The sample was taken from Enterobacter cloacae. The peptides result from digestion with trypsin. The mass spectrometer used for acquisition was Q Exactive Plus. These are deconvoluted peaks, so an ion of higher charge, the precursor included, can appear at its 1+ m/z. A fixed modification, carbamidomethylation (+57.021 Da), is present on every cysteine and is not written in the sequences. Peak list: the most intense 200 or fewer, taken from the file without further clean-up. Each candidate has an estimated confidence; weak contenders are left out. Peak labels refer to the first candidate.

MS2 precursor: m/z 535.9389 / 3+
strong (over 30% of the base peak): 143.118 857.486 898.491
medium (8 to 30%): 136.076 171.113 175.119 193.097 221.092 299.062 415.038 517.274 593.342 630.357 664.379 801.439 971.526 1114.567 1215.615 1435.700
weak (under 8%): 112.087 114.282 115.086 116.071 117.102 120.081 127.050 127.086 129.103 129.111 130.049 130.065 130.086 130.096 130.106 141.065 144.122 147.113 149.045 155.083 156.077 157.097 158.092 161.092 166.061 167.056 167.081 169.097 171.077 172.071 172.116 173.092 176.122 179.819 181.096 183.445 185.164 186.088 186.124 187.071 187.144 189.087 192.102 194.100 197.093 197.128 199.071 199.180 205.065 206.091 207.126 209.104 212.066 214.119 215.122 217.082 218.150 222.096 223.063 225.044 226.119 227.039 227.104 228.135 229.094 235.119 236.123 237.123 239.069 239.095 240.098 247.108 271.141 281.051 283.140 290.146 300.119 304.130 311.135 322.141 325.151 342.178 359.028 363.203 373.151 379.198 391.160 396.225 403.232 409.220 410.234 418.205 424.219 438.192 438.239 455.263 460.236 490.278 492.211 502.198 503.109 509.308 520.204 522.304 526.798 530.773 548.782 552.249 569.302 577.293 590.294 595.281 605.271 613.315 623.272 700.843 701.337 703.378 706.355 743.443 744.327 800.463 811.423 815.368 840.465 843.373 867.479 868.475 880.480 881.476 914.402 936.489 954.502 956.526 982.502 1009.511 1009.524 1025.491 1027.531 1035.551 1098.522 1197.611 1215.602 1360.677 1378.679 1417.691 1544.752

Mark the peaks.
175.119 y1 +R, 409.220 y3 +AY, 522.304 y4 +I, 593.342 y5 +A, 664.379 y6 +A, 801.439 y7 +H, 898.491 y8 +P, 1027.531 y9 +E, 1114.567 y10 +S, 1215.615 y11 +T, 1378.679 y12 +Y, 1435.700 y13 +G, 171.113 b2 +AV, 228.135 b3 +G, 158.092 y1-NH3, 1009.524 y9-H2O, 548.782 y10-H2O^2, 1360.677 y12-H2O, 1417.691 y13-H2O, 590.294 b12-H2O^2, 143.118 a2, 129.103 int VG-CO, 157.097 int VG, 161.092 int TS-CO, 171.077 int TS-H2O, 189.087 int TS, 193.097 int GY-CO, 199.071 int SE-H2O, 207.126 int PH-CO, 209.104 int HA, 217.082 int SE, 221.092 int GY, 227.104 int EP, 235.119 int PH, 304.130 int GYT-H2O, 322.141 int GYT, 490.278 int PHAAI, 112.087 imm R-NH3, 136.076 imm Y, 144.122 a2 isotope, 172.116 b2 isotope, 176.122 y1 isotope, 194.100 int GY-CO isotope, 222.096 int GY isotope, 236.123 int PH isotope

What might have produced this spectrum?
* AVGYTSEPHAAIAYR, confident, 99%

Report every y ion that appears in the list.
y1, y3, y4, y5, y6, y7, y8, y9, y10, y11, y12 and y13.

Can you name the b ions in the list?
b2 and b3.

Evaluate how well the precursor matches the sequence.
The calculated m/z equals 535.9388; accordingly, the error equals +0.1 ppm.